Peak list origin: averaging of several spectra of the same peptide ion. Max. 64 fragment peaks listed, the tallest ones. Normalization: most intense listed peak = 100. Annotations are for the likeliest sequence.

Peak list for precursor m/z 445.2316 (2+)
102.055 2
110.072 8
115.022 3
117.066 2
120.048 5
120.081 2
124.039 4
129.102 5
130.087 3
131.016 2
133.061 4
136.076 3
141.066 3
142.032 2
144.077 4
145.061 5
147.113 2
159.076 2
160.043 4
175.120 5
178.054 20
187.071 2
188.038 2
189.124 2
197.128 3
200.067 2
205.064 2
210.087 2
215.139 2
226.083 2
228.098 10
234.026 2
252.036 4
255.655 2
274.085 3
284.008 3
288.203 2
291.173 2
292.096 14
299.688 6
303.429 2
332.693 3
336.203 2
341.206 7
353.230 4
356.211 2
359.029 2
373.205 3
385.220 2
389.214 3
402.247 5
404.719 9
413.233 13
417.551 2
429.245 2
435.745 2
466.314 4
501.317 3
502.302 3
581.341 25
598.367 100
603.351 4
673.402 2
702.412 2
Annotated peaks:
133.061 y(1) +N
402.247 y(3) +RL
501.317 y(4) +V
598.367 y(5) +P
299.688 y(5)^2+
373.205 y(6)^2+ +M[Oxidation]
145.061 b(2) +SG
292.096 b(3) +M[Oxidation]
385.220 y(3)-NH3
581.341 y(5)-NH3
291.173 y(5)-NH3^2+
341.206 y(6)-CH4SO^2+
228.098 b(3)-CH4SO
274.085 b(3)-H2O
117.066 a(2)
413.233 parent-CH4SO^2+
197.128 internal PV
205.064 internal GM[Oxidation]
353.230 internal PVR
466.314 internal PVRL
Putative peptide: SGM[Oxidation]PVRLN
Assignment confidence: confident, 99%
Alternatives: none found
Chemical formula: C36H64N12O12S
Matched intensity: 60%

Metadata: Taxonomy: Escherichia coli. Fragmentation method: HCD.